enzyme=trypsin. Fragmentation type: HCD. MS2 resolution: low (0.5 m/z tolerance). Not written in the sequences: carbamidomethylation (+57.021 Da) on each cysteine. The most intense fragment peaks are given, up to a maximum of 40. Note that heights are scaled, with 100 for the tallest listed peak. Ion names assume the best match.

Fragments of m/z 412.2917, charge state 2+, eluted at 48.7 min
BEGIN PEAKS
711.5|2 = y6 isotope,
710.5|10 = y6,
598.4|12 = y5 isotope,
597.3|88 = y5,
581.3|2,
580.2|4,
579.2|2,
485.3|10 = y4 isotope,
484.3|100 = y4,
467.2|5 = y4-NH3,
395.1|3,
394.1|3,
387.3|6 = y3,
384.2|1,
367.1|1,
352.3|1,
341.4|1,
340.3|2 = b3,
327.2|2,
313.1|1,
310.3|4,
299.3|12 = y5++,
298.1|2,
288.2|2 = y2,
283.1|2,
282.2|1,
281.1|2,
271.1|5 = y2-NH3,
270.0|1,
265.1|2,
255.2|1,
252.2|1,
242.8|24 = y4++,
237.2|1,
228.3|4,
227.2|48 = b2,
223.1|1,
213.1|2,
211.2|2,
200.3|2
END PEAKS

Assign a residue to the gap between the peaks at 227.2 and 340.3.
That is a gap of 113.1, so it matches leucine or isoleucine (L/I) (residue mass 113.1).

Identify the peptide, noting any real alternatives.
1. LILPVLR (0.99)